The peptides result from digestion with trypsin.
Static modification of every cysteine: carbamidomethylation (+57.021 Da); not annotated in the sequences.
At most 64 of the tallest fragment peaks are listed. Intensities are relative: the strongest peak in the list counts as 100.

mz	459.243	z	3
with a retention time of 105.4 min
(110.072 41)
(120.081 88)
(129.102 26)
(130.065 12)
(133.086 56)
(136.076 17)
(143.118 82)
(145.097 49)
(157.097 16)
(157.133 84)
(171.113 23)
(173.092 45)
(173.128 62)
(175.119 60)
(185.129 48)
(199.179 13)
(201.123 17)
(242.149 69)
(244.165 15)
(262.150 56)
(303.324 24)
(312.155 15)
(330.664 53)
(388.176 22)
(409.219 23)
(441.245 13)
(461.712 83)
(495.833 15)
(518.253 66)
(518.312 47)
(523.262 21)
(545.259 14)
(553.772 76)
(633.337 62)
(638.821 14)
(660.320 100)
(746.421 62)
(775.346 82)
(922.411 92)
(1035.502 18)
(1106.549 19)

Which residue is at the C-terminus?
Arginine (R)

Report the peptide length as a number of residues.
Peptide length = 12 residues.

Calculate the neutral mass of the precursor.
The neutral mass is 1374.707 Da, from (m/z − 1.00728) × 3.

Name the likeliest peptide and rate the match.
* VGIALFDHNAYR 99%

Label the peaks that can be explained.
110.072,immonium H
120.081,immonium F
129.102,a2+
136.076,immonium Y
143.118,int(GI-CO)
157.097,b2+
157.133,int(IA-CO)
171.113,int(GI)
175.119,y1+
185.129,int(IA)
242.149,int(GIA)
330.664,y5++
388.176,y6++
409.219,y3+
461.712,y7++
518.253,y8++
523.262,y4+
545.259,y9-NH3++
553.772,y9++
638.821,y11++
660.320,y5+
775.346,y6+
922.411,y7+
1035.502,y8+